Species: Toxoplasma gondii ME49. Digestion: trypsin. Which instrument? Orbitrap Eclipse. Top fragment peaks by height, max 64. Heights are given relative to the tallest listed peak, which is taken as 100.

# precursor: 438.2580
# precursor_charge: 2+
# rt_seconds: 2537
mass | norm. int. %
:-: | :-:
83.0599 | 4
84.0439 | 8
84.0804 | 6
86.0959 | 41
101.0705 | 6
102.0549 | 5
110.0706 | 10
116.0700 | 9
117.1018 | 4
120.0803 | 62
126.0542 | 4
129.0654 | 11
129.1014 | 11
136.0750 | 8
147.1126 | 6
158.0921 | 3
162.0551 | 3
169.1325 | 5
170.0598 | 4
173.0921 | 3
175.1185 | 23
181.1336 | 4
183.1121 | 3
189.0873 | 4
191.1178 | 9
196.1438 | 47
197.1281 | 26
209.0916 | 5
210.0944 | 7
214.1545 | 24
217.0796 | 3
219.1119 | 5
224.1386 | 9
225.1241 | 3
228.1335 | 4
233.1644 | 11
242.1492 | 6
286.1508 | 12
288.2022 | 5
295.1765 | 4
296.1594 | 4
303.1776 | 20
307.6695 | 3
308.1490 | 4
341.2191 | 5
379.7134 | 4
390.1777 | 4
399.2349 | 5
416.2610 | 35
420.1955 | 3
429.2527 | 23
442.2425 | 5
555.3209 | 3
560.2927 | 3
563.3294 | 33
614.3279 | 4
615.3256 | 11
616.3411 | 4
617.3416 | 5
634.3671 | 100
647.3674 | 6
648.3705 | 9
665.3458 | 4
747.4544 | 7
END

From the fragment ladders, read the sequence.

Taking the precursor at m/z 438.2580 with its charge of 2+, we get a neutral mass of 874.501 Da.

y-ion series, C-terminus onward, starting at 19.018 (water plus a proton):
y1 175.1185: +156.1007 = R
y2 303.1776: +128.0591 = Q
y3 416.2610: +113.0834 = L/I
y4 563.3294: +147.0684 = F
y5 634.3671: +71.0377 = A
y6 747.4544: +113.0873 = L/I
From: last y ion; to: whole peptide (MH+); difference: 128.05 = Q

QIAFIQR matches; calculated mass 874.502 Da. The ladders do not distinguish L from I.

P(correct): 0.99
Labelled peaks: 634.3671 (y5); 120.0803 (F immonium); 86.0959 (L/I immonium); 416.2610 (y3); 563.3294 (y4); 214.1545 (a2); 429.2527 (precursor-H2O^2+); 175.1185 (y1); 303.1776 (y2); 286.1508 (y2-NH3); 224.1386 (b2-H2O); 191.1178 (internal AF-CO); 84.0439 (Q-NH3 immonium); 747.4544 (y6); 242.1492 (b2); 101.0705 (a1); 399.2349 (y3-NH3); 219.1119 (internal AF); 617.3416 (y5-NH3); 442.2425 (b4-H2O); 295.1765 (b3-H2O); 296.1594 (b3-NH3); 225.1241 (b2-NH3); 158.0921 (y1-NH3)